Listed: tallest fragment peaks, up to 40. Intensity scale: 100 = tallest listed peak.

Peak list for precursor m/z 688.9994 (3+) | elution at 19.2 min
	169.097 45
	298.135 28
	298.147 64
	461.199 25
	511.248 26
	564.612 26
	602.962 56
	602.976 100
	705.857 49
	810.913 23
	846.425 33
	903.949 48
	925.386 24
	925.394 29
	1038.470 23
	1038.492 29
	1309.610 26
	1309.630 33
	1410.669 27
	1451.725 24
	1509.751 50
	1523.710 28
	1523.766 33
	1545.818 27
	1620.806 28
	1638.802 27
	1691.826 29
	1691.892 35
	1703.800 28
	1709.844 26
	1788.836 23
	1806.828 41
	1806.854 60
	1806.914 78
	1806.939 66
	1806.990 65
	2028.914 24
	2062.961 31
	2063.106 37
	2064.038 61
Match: EEPAEVTATVLASRDDHGAP [strong]
Precursor error: +0.2 ppm | Bonds covered: 8 of 19 | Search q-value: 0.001 | Source protein: Intercellular adhesion molecule 3 (ICAM3, P32942) | Observed mass: 2063.976 Da | Residues whose order the peaks leave open: A8-V10, A12-P20
Matched peaks: 1806.914 y18, 1509.751 y15, 705.857 y14 2+, 903.949 y18 2+, 169.097 y2-H2O, 1309.630 y13, 846.425 y17-H2O 2+, 1038.492 y10, 1691.826 y17-H2O, 925.394 y9, 1620.806 y16-H2O, 1638.802 y16, 511.248 y10-NH3 2+, 1709.844 y17, 810.913 y16-H2O 2+

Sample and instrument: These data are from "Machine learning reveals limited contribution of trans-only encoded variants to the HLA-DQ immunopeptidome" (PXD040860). This one is from Homo sapiens. Experimental condition: run type: fraction series; strain: IHW09052; material: HLA-homozygous B lymphoblastoid cells; medium: RPMI with 15% fetal bovine serum and sodium pyruvate; extract: HLA-DQ-bound peptides (SPVL3 antibody affinity eluate); fraction: RP-HPLC fraction 21. A protease was not used on the sample before the peptides were measured. The instrument used was TripleTOF 5600.